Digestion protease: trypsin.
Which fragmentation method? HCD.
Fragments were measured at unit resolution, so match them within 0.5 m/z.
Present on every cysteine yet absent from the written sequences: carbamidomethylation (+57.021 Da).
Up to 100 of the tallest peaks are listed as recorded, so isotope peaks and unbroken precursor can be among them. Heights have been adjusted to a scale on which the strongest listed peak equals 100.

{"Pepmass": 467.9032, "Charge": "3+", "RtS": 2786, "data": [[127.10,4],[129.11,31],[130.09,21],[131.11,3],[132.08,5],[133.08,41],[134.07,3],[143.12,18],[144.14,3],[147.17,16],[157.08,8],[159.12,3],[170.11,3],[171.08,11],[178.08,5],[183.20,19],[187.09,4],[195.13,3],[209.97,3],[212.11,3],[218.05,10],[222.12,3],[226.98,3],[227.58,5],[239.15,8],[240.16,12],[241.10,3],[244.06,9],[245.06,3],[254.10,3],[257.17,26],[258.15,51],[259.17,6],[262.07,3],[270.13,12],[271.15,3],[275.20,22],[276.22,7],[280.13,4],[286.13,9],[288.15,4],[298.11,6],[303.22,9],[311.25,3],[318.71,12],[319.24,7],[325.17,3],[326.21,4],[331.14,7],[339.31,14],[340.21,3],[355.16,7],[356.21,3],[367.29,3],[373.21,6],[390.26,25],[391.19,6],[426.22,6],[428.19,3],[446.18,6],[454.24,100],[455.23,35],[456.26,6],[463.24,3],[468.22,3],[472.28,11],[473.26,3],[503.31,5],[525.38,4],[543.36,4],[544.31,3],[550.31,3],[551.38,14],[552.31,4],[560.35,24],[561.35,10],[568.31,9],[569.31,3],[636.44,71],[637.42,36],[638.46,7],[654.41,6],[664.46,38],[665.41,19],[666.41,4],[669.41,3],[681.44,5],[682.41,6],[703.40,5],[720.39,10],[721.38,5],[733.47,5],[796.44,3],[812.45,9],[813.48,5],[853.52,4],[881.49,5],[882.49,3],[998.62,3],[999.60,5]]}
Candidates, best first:
  EWRPICGIDQK | secure, 99%
PTMs: only the fixed ones | Formula: C61H96N18O18S | Precursor mass error: +0.5 ppm
Marked peaks:
| m/z | ion |
|---|---|
| 129.11 | y1-H2O |
| 147.17 | y1 |
| 159.12 | imm. W |
| 257.17 | y2-H2O |
| 258.15 | y2-NH3 |
| 275.20 | y2 |
| 288.15 | a2 |
| 373.21 | y3-NH3 |
| 390.26 | y3 |
| 391.19 | y3 isotope |
| 454.24 | b3-H2O |
| 455.23 | b3-H2O isotope |
| 472.28 | b3 |
| 473.26 | b3 isotope |
| 503.31 | y4 |
| 551.38 | b4-H2O |
| 560.35 | y5 |
| 561.35 | y5 isotope |
| 682.41 | b5 |
| 720.39 | y6 |
| 721.38 | y6 isotope |
| 881.49 | b7-H2O |
| 882.49 | b7-H2O isotope |